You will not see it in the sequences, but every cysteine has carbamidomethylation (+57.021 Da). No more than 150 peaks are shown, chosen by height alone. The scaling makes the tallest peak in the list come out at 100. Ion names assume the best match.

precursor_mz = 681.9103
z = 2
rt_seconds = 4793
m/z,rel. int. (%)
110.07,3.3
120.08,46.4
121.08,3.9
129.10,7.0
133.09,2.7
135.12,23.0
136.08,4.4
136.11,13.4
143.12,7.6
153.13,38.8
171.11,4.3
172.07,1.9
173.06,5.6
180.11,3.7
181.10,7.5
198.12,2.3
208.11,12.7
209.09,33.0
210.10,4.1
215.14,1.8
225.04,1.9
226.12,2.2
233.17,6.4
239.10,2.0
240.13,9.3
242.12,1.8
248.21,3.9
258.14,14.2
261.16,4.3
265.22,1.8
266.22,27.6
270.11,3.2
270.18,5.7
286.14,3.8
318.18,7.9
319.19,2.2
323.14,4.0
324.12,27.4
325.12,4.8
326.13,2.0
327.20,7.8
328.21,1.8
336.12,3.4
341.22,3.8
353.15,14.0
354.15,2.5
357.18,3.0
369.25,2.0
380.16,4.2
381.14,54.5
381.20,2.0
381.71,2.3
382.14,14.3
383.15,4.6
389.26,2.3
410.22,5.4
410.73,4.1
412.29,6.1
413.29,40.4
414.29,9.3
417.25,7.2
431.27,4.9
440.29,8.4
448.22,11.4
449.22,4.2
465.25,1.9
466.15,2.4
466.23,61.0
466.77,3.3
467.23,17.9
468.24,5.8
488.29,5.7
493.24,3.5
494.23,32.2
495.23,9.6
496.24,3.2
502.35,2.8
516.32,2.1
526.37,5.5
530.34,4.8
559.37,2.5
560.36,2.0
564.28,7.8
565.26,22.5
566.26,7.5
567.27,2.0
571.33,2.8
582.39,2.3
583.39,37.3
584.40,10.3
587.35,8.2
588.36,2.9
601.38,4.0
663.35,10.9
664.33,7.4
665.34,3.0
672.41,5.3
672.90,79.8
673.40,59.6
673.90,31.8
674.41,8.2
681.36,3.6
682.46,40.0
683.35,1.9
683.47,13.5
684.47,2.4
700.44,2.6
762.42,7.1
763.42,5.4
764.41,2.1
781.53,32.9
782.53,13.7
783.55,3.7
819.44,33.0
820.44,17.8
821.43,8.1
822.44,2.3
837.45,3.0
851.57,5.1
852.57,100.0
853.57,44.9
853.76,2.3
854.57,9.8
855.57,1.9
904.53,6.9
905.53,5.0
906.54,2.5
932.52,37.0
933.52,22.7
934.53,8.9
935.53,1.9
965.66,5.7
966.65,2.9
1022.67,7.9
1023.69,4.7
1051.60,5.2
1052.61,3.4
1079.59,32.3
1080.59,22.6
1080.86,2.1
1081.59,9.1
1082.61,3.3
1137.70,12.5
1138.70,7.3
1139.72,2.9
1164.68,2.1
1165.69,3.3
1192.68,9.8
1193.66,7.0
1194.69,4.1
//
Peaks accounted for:
* 120.08 = Imm-F
* 121.08 = Imm-F iso1
* 135.12 = y1-H2O
* 136.11 = y1-NH3
* 143.12 = internal GI-CO
* 153.13 = y1
* 171.11 = internal GI
* 173.06 = internal DG
* 198.12 = a2
* 208.11 = b2-H2O
* 209.09 = b2-NH3
* 210.10 = b2-NH3 iso1
* 226.12 = b2
* 233.17 = internal IF-CO
* 248.21 = y2-H2O
* 261.16 = internal IF
* 266.22 = y2
* 270.11 = internal PDG
* 270.18 = internal AVV
* 286.14 = internal DGI
* 318.18 = internal GIF
* 319.19 = internal GIF iso1
* 323.14 = b3-H2O
* 324.12 = b3-NH3
* 325.12 = b3-NH3 iso1
* 326.13 = b3-NH3 iso2
* 327.20 = internal AVVG
* 328.21 = internal AVVG iso1
* 341.22 = internal GIAV
* 369.25 = internal VVGI
* 380.16 = b4-H2O
* 381.14 = b4-NH3
* 382.14 = b4-NH3 iso1
* 383.15 = b4-NH3 iso2
* 413.29 = y3
* 414.29 = y3 iso1
* 417.25 = internal VGIF
* 493.24 = b5-H2O
* 494.23 = b5-NH3
* 495.23 = b5-NH3 iso1
* 496.24 = b5-NH3 iso2
* 526.37 = y4
* 564.28 = b6-H2O
* 565.26 = b6-NH3
* 566.26 = b6-NH3 iso1
* 567.27 = b6-NH3 iso2
* 583.39 = y5
* 584.40 = y5 iso1
* 663.35 = b7-H2O
* 664.33 = b7-NH3
* 665.34 = b7-NH3 iso1
* 672.90 = precursor-H2O²⁺
* 673.40 = precursor-H2O²⁺ iso1
* 673.90 = precursor-H2O²⁺ iso2
* 674.41 = precursor-H2O²⁺ iso3
* 762.42 = b8-H2O
* 763.42 = b8-H2O iso1
* 781.53 = y7
* 782.53 = y7 iso1
* 819.44 = b9-H2O
* 820.44 = b9-H2O iso1
* 837.45 = b9
* 852.57 = y8
* 853.57 = y8 iso1
* 854.57 = y8 iso2
* 855.57 = y8 iso3
* 932.52 = b10-H2O
* 933.52 = b10-H2O iso1
* 934.53 = b10-H2O iso2
* 935.53 = b10-H2O iso3
* 965.66 = y9
* 966.65 = y9 iso1
* 1022.67 = y10
* 1079.59 = b11-H2O
* 1080.59 = b11-H2O iso1
* 1081.59 = b11-H2O iso2
* 1137.70 = y11
* 1138.70 = y11 iso1
* 1192.68 = b12-H2O
* 1193.66 = b12-NH3
Ranking:
#1 QPDGIAVVGIFLK[Label:13C(6)] (99%)
Modifications: a heavy SILAC label on K13 | Precursor error: +3.4 ppm | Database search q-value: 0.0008 | Source protein: Carbonic anhydrase 3 (Ca3, P16015) | Position in protein: 136-148 | Stretches of unproven order: Q1-P2

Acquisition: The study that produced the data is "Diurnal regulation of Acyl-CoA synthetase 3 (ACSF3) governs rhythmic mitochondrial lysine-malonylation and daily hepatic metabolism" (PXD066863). Sample source (organism): Mus musculus. Sample details: material: liver; genotype: Acsf3 knockdown (sh-Acsf3); time: 21 hour; extract: anti-malonyl-lysine antibody enrichment; spike-in: heavy SILAC liver reference mix. Protein digestion was performed with trypsin. MS/MS on Orbitrap Exploris 480, fragmentation by HCD.